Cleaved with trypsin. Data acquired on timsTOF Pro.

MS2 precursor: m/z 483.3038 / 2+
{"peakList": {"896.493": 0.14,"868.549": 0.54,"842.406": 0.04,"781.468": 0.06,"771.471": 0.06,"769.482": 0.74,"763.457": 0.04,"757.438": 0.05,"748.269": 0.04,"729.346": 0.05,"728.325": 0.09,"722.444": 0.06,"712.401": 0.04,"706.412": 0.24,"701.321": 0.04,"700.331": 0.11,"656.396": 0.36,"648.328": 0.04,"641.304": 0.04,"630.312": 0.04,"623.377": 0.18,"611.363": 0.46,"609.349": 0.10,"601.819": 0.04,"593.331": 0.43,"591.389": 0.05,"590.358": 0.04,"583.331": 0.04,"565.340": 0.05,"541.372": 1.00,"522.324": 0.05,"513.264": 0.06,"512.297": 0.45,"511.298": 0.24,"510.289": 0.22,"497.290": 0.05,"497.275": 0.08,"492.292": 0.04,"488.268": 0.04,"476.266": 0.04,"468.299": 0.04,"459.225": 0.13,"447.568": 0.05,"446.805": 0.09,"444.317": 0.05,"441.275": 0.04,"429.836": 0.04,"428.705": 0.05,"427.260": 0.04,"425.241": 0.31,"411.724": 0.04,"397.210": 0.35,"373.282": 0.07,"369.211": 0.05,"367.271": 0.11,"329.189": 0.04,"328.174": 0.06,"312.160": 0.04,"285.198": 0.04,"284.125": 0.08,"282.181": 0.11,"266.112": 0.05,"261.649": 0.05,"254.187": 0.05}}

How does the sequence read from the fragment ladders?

Precursor (2+) at m/z 483.3038: neutral mass 964.593 Da.

The y series is read from the C-terminus and starts from water plus a proton (19.018):
y? 373.282: +354.264 = a gap of unknown composition
y? 444.317: +71.035 = A
y? 541.372: +97.055 = P
y? 656.396: +115.024 = D
y? 769.482: +113.086 = L/I
y? 868.549: +99.067 = V
MH+ - last y ion: 97.05 = P

In the b series, reading runs from the N-terminus and begins at a proton (1.007):
b? 425.241: +424.234 = a gap of unknown composition
b? 593.331: +168.090 = a gap consistent with A + P
b? 706.412: +113.081 = L/I
The gap from the last b ion to the whole peptide (MH+, less water) is 241.18, which corresponds to a gap consistent with K + L/I

From these steps alone: PVLDPAL[gap 241.18]. Read L as L or I.

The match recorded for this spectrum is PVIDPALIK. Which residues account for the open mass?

241.18 = IK (calculated 241.179)
The peptide's calculated mass is 964.596 Da.

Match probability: 0.99
Interpreted peaks: {"373.282": "y3 +LIK", "444.317": "y4 +A", "541.372": "y5 +P", "656.396": "y6 +D", "769.482": "y7 +I", "868.549": "y8 +V", "425.241": "b4", "593.331": "b6 +PA", "706.412": "b7 +L", "282.181": "internal-PAL", "284.125": "internal-DPA", "397.210": "internal-IDPA"}